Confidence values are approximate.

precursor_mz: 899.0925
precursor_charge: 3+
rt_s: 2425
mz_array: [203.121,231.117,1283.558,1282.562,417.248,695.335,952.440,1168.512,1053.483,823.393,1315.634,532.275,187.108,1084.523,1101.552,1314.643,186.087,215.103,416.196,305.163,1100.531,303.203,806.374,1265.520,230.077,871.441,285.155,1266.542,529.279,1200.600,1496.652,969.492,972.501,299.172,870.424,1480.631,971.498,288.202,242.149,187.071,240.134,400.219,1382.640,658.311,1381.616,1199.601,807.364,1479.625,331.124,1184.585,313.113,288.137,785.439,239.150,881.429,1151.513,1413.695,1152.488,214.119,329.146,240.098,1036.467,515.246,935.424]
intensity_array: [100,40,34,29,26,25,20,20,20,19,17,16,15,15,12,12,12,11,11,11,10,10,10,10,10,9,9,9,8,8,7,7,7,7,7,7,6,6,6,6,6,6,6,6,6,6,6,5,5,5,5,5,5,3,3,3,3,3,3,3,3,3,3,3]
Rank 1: MVGQLQKGEEVDVNDTEQYDNGVK (prob. 0.99)
Theoretical neutral mass: 2694.2443 Da | Intensity explained: 81% | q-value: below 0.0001
Annotated peaks: y3 (303.203), y4 (417.248), y5 (532.275), y6 (695.335), y7 (823.393), y8 (952.440), y9 (1053.483), y10 (1168.512), y11 (1282.562), y12 (1381.616), y13 (1496.652), b2 (231.117), b3 (288.137), b4 (416.196), b5 (529.279), b7 (785.439), b9 (971.498), b10 (1100.531), b11 (1199.601), b12 (1314.643), b13 (1413.695), y4-NH3 (400.219), y5-NH3 (515.246), y7-NH3 (806.374), y8-NH3 (935.424), y9-NH3 (1036.467), y11-NH3 (1265.520), y13-NH3 (1479.625), a2 (203.121), internal GQ (186.087), internal GE (187.071), internal VD-CO (187.108), internal VN (214.119), internal VD (215.103), internal ND (230.077), internal QL (242.149), internal VGQ (285.155), internal GQL (299.172), internal NDT-H2O (313.113), internal DVN (329.146), internal NDT (331.124), b9 isotope (972.501), b11 isotope (1200.600), y11 isotope (1283.558), y13-NH3 isotope (1480.631)

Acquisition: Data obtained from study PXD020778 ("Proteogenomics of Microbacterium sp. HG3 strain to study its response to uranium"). Sample from Microbacterium sp. Experimental condition: strain: HG3. The peptides come from proteins digested with trypsin. Instrument = Q Exactive HF.